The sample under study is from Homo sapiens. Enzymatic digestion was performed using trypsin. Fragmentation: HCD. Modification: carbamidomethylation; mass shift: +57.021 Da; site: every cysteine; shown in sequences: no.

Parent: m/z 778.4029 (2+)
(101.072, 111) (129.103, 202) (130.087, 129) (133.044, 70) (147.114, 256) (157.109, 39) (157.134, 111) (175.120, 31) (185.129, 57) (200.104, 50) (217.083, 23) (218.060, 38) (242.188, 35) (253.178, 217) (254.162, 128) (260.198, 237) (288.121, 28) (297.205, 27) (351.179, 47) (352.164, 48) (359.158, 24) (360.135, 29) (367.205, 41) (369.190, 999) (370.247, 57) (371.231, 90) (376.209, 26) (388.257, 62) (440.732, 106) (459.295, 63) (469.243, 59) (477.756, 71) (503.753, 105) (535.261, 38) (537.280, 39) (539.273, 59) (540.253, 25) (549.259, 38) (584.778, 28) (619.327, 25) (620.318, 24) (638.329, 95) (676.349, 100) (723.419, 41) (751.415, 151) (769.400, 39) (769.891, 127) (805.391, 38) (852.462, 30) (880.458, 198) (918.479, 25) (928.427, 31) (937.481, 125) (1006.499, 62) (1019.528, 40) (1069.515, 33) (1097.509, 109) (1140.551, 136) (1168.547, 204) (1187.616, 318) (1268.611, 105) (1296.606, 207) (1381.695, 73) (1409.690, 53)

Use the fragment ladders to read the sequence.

The precursor's neutral mass is 1554.791 Da, given m/z 778.4029 and charge 2+.

Here is the y series, read from the C-terminus and starting from water plus a proton (19.018):
y1 147.114: +128.096 = K
y2 260.198: +113.084 = L/I
y3 388.257: +128.059 = Q
y4 459.295: +71.038 = A
y5 619.327: +160.032 = C(+57.02)
y6 676.349: +57.022 = G
y7 805.391: +129.042 = E
y8 918.479: +113.088 = L/I
y9 1019.528: +101.049 = T
y11 1187.616: +168.088 = tentatively A + P, order unknown
Whole peptide (MH+) minus the last y ion: 368.18 = a gap that this step does not resolve

b-ion ladder, read starting at the N-terminus, from a single proton (1.007):
b2 254.162: +253.155 = tentatively P + R, order unknown
b3 369.190: +115.028 = D
b5 537.280: +168.090 = tentatively A + P, order unknown
b6 638.329: +101.049 = T
b7 751.415: +113.086 = L/I
b8 880.458: +129.043 = E
b9 937.481: +57.023 = G
b10 1097.509: +160.028 = C(+57.02)
b11 1168.547: +71.038 = A
b12 1296.606: +128.059 = Q
b13 1409.690: +113.084 = L/I
Last b -> MH+ - H2O (whole peptide): 128.10 = K

The steps fix {253.155}D{168.090}TLEGCAQLK, where a mass stands for residues that they leave open. I and L are not distinguished.

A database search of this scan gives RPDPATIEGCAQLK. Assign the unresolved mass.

253.155 Da is RP, whose residues add up to 253.154.
168.090 Da is PA, whose residues add up to 168.090.
Peptide mass: 1554.782 Da (calculated).

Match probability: 99%
Fragment annotation:
imm. Q	101.072
y1-18	129.103
y1-17	130.087
imm. C(cam)	133.044
y1	147.114
internal AQ	200.104
internal GC	218.060
y2-18	242.188
b2	254.162
y2	260.198
b3-18	351.179
b3-17	352.164
internal CAQ	360.135
b7-18^2	367.205
b3	369.190
y3-18	370.247
y3-17	371.231
b7^2	376.209
y3	388.257
b8^2	440.732
y4	459.295
b9^2	469.243
b5	537.280
b10-18^2	540.253
b10^2	549.259
b11^2	584.778
y5	619.327
b6-18	620.318
b6	638.329
y6	676.349
a7	723.419
b7	751.415
prec-18^2	769.400
prec-17^2	769.891
y7	805.391
a8	852.462
b8	880.458
y8	918.479
b9	937.481
y9	1019.528
a10	1069.515
b10	1097.509
a11	1140.551
b11	1168.547
y11	1187.616
a12	1268.611
b12	1296.606
y13-18	1381.695
b13	1409.690